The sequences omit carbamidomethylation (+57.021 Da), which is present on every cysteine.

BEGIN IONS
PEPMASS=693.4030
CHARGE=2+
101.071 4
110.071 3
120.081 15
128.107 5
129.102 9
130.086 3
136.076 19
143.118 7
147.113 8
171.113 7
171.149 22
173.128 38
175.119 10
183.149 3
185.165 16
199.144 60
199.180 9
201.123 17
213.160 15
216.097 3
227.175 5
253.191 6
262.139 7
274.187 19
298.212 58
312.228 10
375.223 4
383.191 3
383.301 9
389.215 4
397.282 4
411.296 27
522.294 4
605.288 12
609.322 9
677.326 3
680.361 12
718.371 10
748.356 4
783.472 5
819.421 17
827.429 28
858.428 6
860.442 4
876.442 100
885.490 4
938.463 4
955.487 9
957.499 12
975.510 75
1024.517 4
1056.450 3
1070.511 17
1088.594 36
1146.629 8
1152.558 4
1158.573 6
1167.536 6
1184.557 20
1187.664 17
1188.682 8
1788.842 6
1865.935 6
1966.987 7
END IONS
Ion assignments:
- 175.119: y1
- 274.187: y2
- 389.215: y3
- 605.288: y5
- 718.371: y6
- 819.421: y7
- 876.442: y8
- 975.510: y9
- 1088.594: y10
- 1187.664: y11
- 199.144: b2
- 298.212: b3
- 411.296: b4
- 858.428: y8-H2O
- 957.499: y9-H2O
- 171.149: a2
- 383.301: a4
- 185.165: int. VI-CO
- 213.160: int. VI
- 312.228: int. VVI
Suggested sequence: VVVIVGTITDDVR
Match probability: 99%
Modified residues: none
Elemental formula: C61H108N16O20
Error: -0.8 ppm
Intensity explained: 60%
Stretches of unproven order: T9-D10

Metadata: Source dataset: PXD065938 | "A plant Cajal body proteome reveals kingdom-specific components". Source species: Nicotiana benthamiana. Recorded for this sample: material: leaf nuclear fractions and isolated Cajal bodies; extract: fluorescence-activated sorted nuclei and particles, crosslink reversed; method: label-free, Orbitrap Exploris 480, top20 HCD; pooled peak list. Proteins were subjected to digestion with trypsin. The software merged each recognised isotope cluster into one peak at charge 1.